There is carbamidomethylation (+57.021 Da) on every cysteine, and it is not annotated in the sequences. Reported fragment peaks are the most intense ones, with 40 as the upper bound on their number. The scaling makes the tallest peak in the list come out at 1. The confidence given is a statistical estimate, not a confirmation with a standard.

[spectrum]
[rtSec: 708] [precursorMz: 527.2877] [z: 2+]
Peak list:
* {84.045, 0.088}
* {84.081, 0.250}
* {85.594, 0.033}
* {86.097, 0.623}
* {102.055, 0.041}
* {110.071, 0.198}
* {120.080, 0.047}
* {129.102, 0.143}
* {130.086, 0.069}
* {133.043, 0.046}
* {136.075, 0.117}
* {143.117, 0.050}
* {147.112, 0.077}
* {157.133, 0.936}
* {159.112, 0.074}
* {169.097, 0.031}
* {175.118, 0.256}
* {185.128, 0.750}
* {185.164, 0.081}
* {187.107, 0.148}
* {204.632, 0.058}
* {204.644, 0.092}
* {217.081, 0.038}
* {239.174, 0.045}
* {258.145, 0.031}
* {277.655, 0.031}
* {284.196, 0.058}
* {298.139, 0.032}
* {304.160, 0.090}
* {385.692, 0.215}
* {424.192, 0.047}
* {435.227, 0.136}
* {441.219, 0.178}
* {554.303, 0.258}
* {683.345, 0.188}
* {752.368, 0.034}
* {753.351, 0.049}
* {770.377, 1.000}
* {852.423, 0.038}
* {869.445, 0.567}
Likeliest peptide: ALVSQ[+0.9840]LHER
Assignment confidence: near certain
Modifications: deamidation on Q5
Theoretical neutral mass: 1052.5615 Da
Matched intensity: 84%
Bond coverage: 7 of 8
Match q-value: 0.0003
Precursor neutral mass: 1052.561 Da
Residues the ladder does not order: A1-L2
Fragment assignments:
84.045: immonium E-H2O
86.097: immonium L/I
102.055: immonium E
110.071: immonium H
157.133: a2
159.112: internal-VS-CO
169.097: internal-VS-H2O
175.118: y1
185.128: b2
187.107: internal-VS
217.081: internal-SQ[+0.9840]
277.655: y4^2
284.196: b3
304.160: y2
385.692: y6^2
424.192: y3-NH3
435.227: y7^2
441.219: y3
554.303: y4
683.345: y5
752.368: y6-H2O
753.351: y6-NH3
770.377: y6
852.423: y7-NH3
869.445: y7

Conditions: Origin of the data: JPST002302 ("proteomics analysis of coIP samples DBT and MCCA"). The sample comes from Mus musculus. Conditions of this sample: genotype: wild type; treatment: anti-MCCA antibody pull-down. Enzyme: trypsin. MS2 spectra: HCD, acquired on Q Exactive.